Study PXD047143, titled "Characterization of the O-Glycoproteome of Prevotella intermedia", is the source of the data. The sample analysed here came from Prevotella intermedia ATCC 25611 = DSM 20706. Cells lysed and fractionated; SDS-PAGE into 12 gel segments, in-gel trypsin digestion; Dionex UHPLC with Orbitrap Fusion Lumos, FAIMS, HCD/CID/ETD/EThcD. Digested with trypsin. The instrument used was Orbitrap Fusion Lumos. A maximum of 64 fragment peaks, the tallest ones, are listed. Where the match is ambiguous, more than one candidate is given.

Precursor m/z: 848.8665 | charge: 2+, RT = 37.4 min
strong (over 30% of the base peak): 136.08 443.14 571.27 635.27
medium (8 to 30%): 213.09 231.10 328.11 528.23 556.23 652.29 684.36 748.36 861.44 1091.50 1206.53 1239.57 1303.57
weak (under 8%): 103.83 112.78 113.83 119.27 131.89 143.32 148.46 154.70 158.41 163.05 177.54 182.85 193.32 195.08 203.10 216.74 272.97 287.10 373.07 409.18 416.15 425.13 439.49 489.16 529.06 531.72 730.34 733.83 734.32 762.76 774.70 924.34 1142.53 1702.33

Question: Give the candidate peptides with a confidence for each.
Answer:
  ETYPDDDLLPEM[Oxidation]DK	very strong

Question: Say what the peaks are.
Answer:
y3 +M[Oxidation]DK 409.18
y5 +PE 635.27
y6 +L 748.36
y7 +L 861.44
y9 +DD 1091.50
y10 +D 1206.53
y11 +P 1303.57
y11++ 652.29
y12++ +Y 733.83
b2 +ET 231.10
y5-CH4SO 571.27
y6-CH4SO 684.36
y6-H2O 730.34
y10-CH4SO 1142.53
y11-CH4SO 1239.57
b2-H2O 213.09
a2 203.10
int. PDD 328.11
int. PDDD 443.14
int. PEM[Oxidation]D 489.16
int. PDDDL 556.23
immonium Y 136.08

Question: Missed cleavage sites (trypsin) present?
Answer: The peptide contains none.

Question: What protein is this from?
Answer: histidine kinase (CTM58_00330, A0A2D3L7Q2), residues 207 to 220; the same sequence is also encoded elsewhere (other genes: 12).

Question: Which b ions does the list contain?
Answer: b2.